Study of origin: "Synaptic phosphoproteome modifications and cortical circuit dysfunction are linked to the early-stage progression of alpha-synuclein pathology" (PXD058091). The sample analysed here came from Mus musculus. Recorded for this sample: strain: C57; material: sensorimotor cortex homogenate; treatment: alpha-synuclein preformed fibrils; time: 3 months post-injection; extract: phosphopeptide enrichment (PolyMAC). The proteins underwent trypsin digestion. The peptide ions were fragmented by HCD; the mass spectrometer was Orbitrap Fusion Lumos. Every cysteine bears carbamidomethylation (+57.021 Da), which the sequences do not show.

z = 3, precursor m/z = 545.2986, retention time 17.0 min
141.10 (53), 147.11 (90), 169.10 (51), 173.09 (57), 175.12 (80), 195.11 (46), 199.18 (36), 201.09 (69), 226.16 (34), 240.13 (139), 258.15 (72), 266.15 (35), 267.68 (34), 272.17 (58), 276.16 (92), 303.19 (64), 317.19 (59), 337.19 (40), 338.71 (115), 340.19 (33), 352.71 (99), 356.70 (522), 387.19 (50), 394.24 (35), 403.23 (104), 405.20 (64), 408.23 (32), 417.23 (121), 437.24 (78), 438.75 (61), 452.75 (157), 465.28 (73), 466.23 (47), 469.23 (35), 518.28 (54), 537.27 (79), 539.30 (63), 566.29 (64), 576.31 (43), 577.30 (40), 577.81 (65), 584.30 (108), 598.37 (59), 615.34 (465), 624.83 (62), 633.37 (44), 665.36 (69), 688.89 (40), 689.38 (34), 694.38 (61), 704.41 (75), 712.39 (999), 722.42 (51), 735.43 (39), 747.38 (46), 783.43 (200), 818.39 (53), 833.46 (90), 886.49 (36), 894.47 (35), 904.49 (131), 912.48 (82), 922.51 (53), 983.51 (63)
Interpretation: EKKPPAAEAPPLEEK, 99%
Mods: none
Formula: C73H120N18O24
Theoretical neutral mass: 1632.8723 Da
Error: +1.0 ppm
Intensity explained: 81%
Protein match: Protein piccolo (Pclo, Q9QYX7)
Species: Mus musculus
Residues the ladder does not order: E1-K2, P5-A6
Explained peaks: [(141.10, "internal PA-CO"), (147.11, "y(1)+"), (169.10, "internal PA"), (173.09, "internal AE-CO"), (195.11, "internal PP"), (201.09, "internal AE"), (226.16, "internal KP"), (240.13, "b(2)-H2O+"), (258.15, "b(2)+"), (266.15, "internal PPA"), (276.16, "y(2)+"), (317.19, "b(6)-H2O++"), (337.19, "internal PPAA"), (340.19, "internal PLE"), (352.71, "b(7)-H2O++"), (356.70, "y(6)++"), (387.19, "y(3)-H2O+"), (405.20, "y(3)+"), (417.23, "b(8)-H2O++"), (437.24, "internal PPLE"), (452.75, "b(9)-H2O++"), (465.28, "b(4)-H2O+"), (466.23, "internal PPAAE"), (469.23, "internal PLEE"), (518.28, "y(4)+"), (537.27, "internal PPAAEA"), (539.30, "precursor-H2O+++"), (566.29, "internal PPLEE"), (576.31, "y(11)++"), (615.34, "y(5)+"), (624.83, "y(12)++"), (633.37, "b(6)-H2O+"), (688.89, "y(13)++"), (694.38, "y(6)-H2O+"), (704.41, "b(7)-H2O+"), (712.39, "y(6)+"), (722.42, "b(7)+"), (783.43, "y(7)+"), (833.46, "b(8)-H2O+"), (894.47, "y(8)-H2O+"), (904.49, "b(9)-H2O+"), (912.48, "y(8)+"), (922.51, "b(9)+"), (983.51, "y(9)+")]